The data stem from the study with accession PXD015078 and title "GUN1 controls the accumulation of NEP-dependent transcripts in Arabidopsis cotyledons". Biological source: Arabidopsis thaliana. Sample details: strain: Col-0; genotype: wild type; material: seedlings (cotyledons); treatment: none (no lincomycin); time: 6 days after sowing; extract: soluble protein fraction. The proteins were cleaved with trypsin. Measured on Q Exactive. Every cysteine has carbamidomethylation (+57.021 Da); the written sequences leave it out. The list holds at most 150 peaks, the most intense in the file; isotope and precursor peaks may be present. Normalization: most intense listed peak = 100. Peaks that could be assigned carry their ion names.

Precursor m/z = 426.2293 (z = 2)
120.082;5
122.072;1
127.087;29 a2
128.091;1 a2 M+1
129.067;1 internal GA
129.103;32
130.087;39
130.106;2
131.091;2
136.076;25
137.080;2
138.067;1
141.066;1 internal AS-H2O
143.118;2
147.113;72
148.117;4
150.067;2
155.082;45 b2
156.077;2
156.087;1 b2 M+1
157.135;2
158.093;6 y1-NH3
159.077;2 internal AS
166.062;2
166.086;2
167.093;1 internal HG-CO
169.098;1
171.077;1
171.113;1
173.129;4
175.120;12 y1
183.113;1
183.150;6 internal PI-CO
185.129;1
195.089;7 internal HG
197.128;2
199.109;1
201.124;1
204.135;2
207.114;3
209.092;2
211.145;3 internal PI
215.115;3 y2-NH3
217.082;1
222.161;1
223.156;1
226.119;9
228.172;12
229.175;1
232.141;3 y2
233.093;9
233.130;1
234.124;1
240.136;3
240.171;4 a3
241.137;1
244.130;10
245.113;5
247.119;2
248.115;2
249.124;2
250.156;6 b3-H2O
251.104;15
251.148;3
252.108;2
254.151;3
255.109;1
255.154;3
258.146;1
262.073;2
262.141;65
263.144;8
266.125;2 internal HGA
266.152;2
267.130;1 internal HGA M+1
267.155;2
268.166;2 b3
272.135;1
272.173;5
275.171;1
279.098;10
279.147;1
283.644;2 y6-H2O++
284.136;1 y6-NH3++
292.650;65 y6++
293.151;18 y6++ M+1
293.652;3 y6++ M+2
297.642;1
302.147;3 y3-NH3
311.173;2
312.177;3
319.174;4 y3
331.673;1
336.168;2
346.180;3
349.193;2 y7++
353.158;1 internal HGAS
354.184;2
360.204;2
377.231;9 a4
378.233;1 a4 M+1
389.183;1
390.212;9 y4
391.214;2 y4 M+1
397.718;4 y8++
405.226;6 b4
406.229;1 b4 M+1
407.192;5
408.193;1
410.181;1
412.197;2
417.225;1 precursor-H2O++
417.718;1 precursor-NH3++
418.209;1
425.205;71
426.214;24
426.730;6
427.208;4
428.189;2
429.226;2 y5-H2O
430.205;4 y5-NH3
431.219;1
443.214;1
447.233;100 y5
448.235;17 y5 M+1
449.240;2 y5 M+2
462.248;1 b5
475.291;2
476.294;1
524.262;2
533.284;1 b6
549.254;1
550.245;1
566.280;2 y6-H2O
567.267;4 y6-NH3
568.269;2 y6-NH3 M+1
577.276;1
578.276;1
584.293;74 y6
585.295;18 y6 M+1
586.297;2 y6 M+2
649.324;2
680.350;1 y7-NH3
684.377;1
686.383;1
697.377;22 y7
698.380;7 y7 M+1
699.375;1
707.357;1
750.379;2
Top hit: GPIHGASGR, probability 0.99
Mods: none
Mass error: +3.6 ppm
Matched intensity: 49%
Backbone bonds with an ion: 8 of 8
Measured neutral mass: 850.444 Da
Termini: one end was not made by the enzyme
Residues the ladder does not order: none